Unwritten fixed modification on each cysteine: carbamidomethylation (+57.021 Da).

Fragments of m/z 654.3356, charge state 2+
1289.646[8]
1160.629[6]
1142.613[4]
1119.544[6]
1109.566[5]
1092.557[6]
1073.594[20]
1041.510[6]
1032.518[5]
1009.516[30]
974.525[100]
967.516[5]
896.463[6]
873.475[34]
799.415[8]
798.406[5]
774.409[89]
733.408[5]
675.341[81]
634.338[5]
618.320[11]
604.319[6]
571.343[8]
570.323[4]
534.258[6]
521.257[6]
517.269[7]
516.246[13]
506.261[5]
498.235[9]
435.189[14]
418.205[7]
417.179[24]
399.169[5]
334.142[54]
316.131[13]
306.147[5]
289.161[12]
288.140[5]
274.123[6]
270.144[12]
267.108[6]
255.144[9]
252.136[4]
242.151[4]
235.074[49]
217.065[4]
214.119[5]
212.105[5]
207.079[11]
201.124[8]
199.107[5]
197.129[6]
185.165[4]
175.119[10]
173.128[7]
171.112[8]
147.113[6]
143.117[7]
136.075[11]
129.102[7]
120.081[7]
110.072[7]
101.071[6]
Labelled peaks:
175.119  y1
289.161  y3
418.205  y4
517.269  y5
618.320  y6
675.341  y7
774.409  y8
873.475  y9
974.525  y10
1073.594  y11
1160.629  y12
235.074  b2
334.142  b3
435.189  b4
534.258  b5
1142.613  y12-H2O
217.065  b2-H2O
270.144  b3-CH4SO
316.131  b3-H2O
417.179  b4-H2O
516.246  b5-H2O
207.079  a2
306.147  a3
506.261  a5
173.128  internal VT-CO
201.124  internal VT
Possible peptides:
1) M[Oxidation]SVTVVGTVEGGR [99%]
Mods: oxidation on M1 | Monoisotopic mass: 1306.6551 Da | Precursor mass error: +1.2 ppm | Explained intensity: 70% | Bond coverage: 11 of 12 | Observed mass: 1306.657 Da | Order not fixed by the main ion series: none

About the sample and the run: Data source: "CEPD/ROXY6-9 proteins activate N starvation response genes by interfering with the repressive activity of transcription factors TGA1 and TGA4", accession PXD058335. The specimen is from Arabidopsis thaliana. Conditions of this sample: strain: Col-0; material: root; treatment: biotin 150 µM, 1 h; extract: streptavidin pull-down of biotinylated proteins. Protease for the digest: trypsin. Data were collected on Q Exactive HF. These are deconvoluted peaks, so an ion of higher charge, the precursor included, can appear at its 1+ m/z.